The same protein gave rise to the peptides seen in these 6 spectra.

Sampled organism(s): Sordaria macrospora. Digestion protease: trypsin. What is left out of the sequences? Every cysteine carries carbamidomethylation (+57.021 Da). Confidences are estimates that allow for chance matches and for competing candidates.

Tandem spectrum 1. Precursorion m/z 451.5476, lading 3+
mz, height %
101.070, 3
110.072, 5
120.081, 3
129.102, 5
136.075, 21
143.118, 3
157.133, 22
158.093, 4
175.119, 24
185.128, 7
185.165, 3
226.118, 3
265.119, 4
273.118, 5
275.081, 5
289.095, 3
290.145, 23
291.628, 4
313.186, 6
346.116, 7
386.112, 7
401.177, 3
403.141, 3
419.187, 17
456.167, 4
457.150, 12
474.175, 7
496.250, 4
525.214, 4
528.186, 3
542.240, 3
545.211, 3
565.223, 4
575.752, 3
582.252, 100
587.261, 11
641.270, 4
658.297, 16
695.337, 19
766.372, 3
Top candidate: AIQCNAIYEDR
Chance of being right: 0.99
What each peak is:
  101.070 Q immonium
  136.075 Y immonium
  157.133 a2
  158.093 y1-NH3
  175.119 y1
  185.128 b2
  273.118 y2-NH3
  275.081 CN internal
  289.095 QC internal
  290.145 y2
  291.628 y4^2
  313.186 b3
  346.116 CNA internal
  401.177 y3-H2O
  403.141 QCN internal
  419.187 y3
  474.175 QCNA internal
  565.223 y4-NH3
  575.752 y9-H2O^2
  582.252 y4
  587.261 b5
  641.270 b6-NH3
  658.297 b6
  695.337 y5
  766.372 y6

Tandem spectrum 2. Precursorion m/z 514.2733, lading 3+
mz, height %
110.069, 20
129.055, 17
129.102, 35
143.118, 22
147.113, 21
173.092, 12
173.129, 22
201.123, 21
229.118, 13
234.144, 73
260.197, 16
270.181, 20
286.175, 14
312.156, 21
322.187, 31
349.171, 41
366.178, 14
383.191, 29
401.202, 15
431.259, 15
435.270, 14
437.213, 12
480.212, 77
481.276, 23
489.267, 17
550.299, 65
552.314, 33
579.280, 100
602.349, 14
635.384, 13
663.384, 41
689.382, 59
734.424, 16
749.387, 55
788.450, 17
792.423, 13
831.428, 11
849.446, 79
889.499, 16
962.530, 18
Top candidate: LAHLDLEGLVMDSK
Chance of being right: 0.99
What each peak is:
  110.069 H immonium
  129.102 y1-H2O
  147.113 y1
  201.123 LD-CO internal
  229.118 LD internal
  234.144 y2
  270.181 GLV internal
  322.187 b3
  349.171 y3
  366.178 HLD internal
  435.270 b4
  437.213 AHLD internal
  480.212 y4
  550.299 b5
  579.280 y5
  635.384 a6
  663.384 b6
  749.387 y7
  792.423 b7
  831.428 b8-H2O
  849.446 b8
  962.530 b9
Looks chimeric with: APIAQAVTVSLNDLK/3 at m/z 513.96, with y2 260.197, b5 481.276, y4 489.267, b6 552.314, y5 602.349, y6 689.382, y7 788.450, y8 889.499

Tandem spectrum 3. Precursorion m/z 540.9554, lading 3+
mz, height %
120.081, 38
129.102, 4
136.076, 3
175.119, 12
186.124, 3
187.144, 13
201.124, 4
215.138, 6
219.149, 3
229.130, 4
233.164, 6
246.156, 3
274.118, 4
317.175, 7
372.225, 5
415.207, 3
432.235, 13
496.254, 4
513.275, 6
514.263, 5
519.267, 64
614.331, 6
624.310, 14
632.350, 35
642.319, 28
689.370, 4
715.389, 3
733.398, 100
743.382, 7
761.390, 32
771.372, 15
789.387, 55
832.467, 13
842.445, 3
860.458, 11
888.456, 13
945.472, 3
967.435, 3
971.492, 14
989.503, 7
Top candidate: ELRDQFVTISWAR
Chance of being right: 0.99
What each peak is:
  120.081 F immonium
  175.119 y1
  201.124 VT internal
  215.138 a2
  229.130 y2-NH3
  246.156 y2
  274.118 SW internal
  415.207 y3-NH3
  432.235 y3
  496.254 b4-H2O
  513.275 LRDQ internal
  514.263 b4
  519.267 y4
  624.310 b5-H2O
  632.350 y5
  642.319 b5
  715.389 y6-H2O
  733.398 y6
  761.390 a6
  771.372 b6-H2O
  789.387 b6
  832.467 y7
  860.458 a7
  888.456 b7
  971.492 b8-H2O
  989.503 b8

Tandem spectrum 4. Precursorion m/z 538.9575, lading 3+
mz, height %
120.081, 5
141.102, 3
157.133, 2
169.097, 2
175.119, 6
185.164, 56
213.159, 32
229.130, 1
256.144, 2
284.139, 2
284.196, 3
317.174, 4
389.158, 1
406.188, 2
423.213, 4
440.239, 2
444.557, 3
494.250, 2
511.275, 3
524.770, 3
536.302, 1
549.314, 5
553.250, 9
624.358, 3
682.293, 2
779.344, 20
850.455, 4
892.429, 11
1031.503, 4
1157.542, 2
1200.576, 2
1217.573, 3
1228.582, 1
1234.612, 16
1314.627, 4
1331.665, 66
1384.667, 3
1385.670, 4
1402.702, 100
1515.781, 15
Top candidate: VIAPWRLPEFCAR
Chance of being right: 0.99
What each peak is:
  120.081 F immonium
  141.102 AP-CO internal
  169.097 AP internal
  175.119 y1
  185.164 a2
  213.159 b2
  229.130 y2-NH3
  256.144 PW-CO internal
  284.139 PW internal
  284.196 b3
  389.158 y3-NH3
  406.188 y3
  440.239 PWR internal
  444.557 y10^3
  511.275 APWR internal
  524.770 y8^2
  549.314 b5-H2O
  553.250 y4
  682.293 y5
  779.344 y6
  892.429 y7
  1031.503 y8-NH3
  1217.573 y9-NH3
  1234.612 y9
  1314.627 y10-NH3
  1331.665 y10
  1385.670 y11-NH3
  1402.702 y11
  1515.781 y12

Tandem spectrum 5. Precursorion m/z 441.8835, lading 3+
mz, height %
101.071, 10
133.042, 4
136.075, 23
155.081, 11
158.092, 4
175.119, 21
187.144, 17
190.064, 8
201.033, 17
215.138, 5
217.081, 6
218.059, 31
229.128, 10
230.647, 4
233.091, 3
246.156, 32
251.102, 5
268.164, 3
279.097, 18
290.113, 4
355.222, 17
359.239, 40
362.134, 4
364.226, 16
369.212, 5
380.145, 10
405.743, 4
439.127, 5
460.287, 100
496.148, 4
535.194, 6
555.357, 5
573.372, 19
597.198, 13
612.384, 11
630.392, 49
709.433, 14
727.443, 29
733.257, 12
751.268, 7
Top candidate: GCYDTPGLTIAR
Chance of being right: 0.99
What each peak is:
  133.042 C(cam) immonium
  136.075 Y immonium
  155.081 PG internal
  158.092 y1-NH3
  175.119 y1
  187.144 LT-CO internal
  190.064 a2
  215.138 LT internal
  217.081 DT internal
  218.059 b2
  229.128 y2-NH3
  230.647 y4^2
  246.156 y2
  251.102 YD-CO internal
  268.164 PGL internal
  279.097 YD internal
  355.222 y7-H2O^2
  359.239 y3
  362.134 YDT-H2O internal
  364.226 y7^2
  369.212 TPGL internal
  380.145 YDT internal
  405.743 y8-H2O^2
  439.127 CYD internal
  460.287 y4
  496.148 b4
  555.357 y5-H2O
  573.372 y5
  597.198 b5
  612.384 y6-H2O
  630.392 y6
  709.433 y7-H2O
  727.443 y7
  733.257 b7-H2O
  751.268 b7

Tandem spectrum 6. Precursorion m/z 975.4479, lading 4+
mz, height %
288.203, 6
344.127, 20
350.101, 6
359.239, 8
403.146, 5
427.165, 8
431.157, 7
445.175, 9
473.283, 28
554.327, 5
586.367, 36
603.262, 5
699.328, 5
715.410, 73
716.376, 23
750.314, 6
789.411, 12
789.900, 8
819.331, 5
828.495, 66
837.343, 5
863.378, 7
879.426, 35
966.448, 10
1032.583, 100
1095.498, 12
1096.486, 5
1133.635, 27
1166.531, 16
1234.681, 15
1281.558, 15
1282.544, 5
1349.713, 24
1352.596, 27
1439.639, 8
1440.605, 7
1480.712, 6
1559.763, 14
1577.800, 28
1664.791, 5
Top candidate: KSDASNLYSEADASM(ox)DSLEGFSPMDTTGFIEINAIR
Chance of being right: 0.98
What each peak is:
  288.203 y2
  344.127 PMD internal
  350.101 SM(ox)D internal
  359.239 y3
  403.146 SEAD internal
  431.157 SPMD internal
  445.175 PMDT internal
  473.283 y4
  586.367 y5
  699.328 b7-NH3
  715.410 y6
  789.411 y14^2
  828.495 y7
  879.426 b8
  966.448 b9
  1032.583 y9
  1095.498 b10
  1133.635 y10
  1166.531 b11
  1234.681 y11
  1281.558 b12
  1349.713 y12
  1352.596 b13
  1439.639 b14
  1577.800 y14

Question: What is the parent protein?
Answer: Argininosuccinate synthase (SMACR_05724, A0A8S9A3T6).

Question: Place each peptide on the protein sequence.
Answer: AIQCNAIYEDR (81-91), VIAPWRLPEFCAR (146-158), GCYDTPGLTIAR (283-294), LAHLDLEGLVMDSK (295-308), ELRDQFVTISWAR (311-323), KSDASNLYSEADASMDSLEGFSPMDTTGFIEINAIR (368-403).

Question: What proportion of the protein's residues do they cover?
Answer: The coverage comes to 99 of 421 residues, or 24%.